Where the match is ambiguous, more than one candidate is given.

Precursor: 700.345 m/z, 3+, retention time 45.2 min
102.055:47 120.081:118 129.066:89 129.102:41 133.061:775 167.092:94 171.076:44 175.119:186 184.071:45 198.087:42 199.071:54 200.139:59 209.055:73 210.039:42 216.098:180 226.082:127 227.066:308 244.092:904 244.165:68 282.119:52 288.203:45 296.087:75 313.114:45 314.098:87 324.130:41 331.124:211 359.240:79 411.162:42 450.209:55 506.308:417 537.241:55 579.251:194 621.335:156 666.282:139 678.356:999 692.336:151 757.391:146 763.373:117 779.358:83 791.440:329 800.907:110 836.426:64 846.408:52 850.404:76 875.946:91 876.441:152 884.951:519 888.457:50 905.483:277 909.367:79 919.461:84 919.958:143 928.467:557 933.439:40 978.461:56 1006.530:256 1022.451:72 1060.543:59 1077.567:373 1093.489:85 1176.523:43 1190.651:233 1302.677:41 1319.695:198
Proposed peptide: DQSPASH[+57.0215]EIATNLGDFALR
Certainty: about even
Also possible: DQSPASH[+57.0215]EIATNLGDFAIR (about even)
Mass alone cannot separate the I and L versions.
Observed mass: 2098.013 Da
Ions assigned under the best match: 175.119 y1, 288.203 y2, 359.240 y3, 506.308 y4, 621.335 y5, 678.356 y6, 791.440 y7, 905.483 y8, 1006.530 y9, 1077.567 y10, 1190.651 y11, 1319.695 y12, 757.391 y13^2+, 800.907 y14^2+, 836.426 y15^2+, 884.951 y16^2+, 928.467 y17^2+, 244.092 b2, 331.124 b3, 909.367 b8, 1022.451 b9, 1093.489 b10, 888.457 y8-NH3, 1060.543 y10-NH3, 1302.677 y12-NH3, 875.946 y16-H2O^2+, 876.441 y16-NH3^2+, 919.461 y17-H2O^2+, 919.958 y17-NH3^2+, 226.082 b2-H2O, 227.066 b2-NH3, 313.114 b3-H2O, 314.098 b3-NH3, 1176.523 b11-H2O, 216.098 a2, 282.119 int SH[+57.0215], 324.130 int H[+57.0215]E, 411.162 int SH[+57.0215]E, 450.209 int PASH[+57.0215], 579.251 int PASH[+57.0215]E, 692.336 int PASH[+57.0215]EI, 102.055 Imm-E, 120.081 Imm-F

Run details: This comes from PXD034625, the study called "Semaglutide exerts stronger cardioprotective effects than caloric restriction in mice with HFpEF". The analysed material came from Mus musculus. Experimental condition: material: blood plasma. The protein sample was treated with trypsin for digestion. These are HCD spectra.